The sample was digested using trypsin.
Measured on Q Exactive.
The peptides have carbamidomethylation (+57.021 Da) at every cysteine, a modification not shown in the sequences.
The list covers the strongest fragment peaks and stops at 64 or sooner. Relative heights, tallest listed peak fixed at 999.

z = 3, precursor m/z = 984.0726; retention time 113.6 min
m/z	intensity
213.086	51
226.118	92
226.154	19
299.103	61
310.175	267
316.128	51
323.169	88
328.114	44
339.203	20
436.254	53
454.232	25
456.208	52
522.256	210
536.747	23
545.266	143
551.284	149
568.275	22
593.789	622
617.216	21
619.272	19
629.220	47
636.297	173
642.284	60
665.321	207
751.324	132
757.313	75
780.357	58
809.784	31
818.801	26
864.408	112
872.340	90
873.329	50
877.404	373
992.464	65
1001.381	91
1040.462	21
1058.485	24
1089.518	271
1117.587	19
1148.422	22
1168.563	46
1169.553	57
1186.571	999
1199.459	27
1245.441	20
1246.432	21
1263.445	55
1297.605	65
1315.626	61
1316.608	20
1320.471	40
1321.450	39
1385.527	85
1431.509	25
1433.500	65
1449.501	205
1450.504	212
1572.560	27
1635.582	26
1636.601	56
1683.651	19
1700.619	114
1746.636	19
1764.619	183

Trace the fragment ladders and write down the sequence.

Taking the precursor at m/z 984.0726 with its charge of 3+, we get a neutral mass of 2949.196 Da.

y ions, from the C-terminus, starting at water plus a proton (19.018):
y2 310.175: +291.157 = a gap consistent with K + Y
y4 522.256: +212.081 = a gap consistent with D + P
y5 636.297: +114.041 = N
y6 751.324: +115.027 = D
y7 864.408: +113.084 = L/I
y8 992.464: +128.056 = Q
y9 1089.518: +97.054 = P
y10 1186.571: +97.053 = P
Difference between MH+ and the last y ion: 1763.63 = a gap, left open

Reading from the N-terminal end, the b series starts at a proton (1.007):
b2 226.154: +225.147 = a gap consistent with K + P
b4 456.208: +230.054 = a gap consistent with D + D
b5 642.284: +186.076 = W
b6 757.313: +115.029 = D
b7 872.340: +115.027 = D
b8 1001.381: +129.041 = E
b9 1148.422: +147.041 = M(+15.99)
b10 1263.445: +115.023 = D
b11 1320.471: +57.026 = G
b12 1449.501: +129.030 = E
b13 1635.582: +186.081 = W
b14 1764.619: +129.037 = E

Together the steps give [225.147 Da][230.054 Da]WDDEM(+15.99)DGEWEPPQLDN[212.081 Da][291.157 Da], with each open stretch written as its mass. L is written for L/I.

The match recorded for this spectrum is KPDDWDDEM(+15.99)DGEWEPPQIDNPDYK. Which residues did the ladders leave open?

The gap of 225.147 is KP, calculated 225.148.
The gap of 230.054 is DD, calculated 230.054.
The gap of 212.081 is PD, calculated 212.080.
The gap of 291.157 is YK, calculated 291.158.
The whole peptide comes to 2949.192 Da, against 2949.196 measured.

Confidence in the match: near certain, 99%
Fragment ions:
ion	m/z
y_2+	310.175
y_4+	522.256
y_5+	636.297
y_6+	751.324
y_7+	864.408
y_8+	992.464
y_9+	1089.518
y_9++	545.266
y_10+	1186.571
y_10++	593.789
b_2+	226.154
b_4+	456.208
b_5+	642.284
b_6+	757.313
b_7+	872.340
b_8+	1001.381
b_9+	1148.422
b_10+	1263.445
b_11+	1320.471
b_12+	1449.501
b_13+	1635.582
b_14+	1764.619
y_5-NH3+	619.272
y_9-NH3++	536.747
y_10-H2O+	1168.563
y_10-NH3+	1169.553
y_11-H2O+	1297.605
b_3-H2O+	323.169
b_10-H2O+	1245.441
b_12-H2O+	1431.509
b_13-NH3++	809.784
int PD	213.086
int PQ	226.118
int EW	316.128
int PDD	328.114
int PQI	339.203
int PPQI	436.254
int PQID	454.232
int PPQID	551.284
int PQIDN	568.275
int PDDWD	629.220
int PPQIDN	665.321
b_12+ iso1	1450.504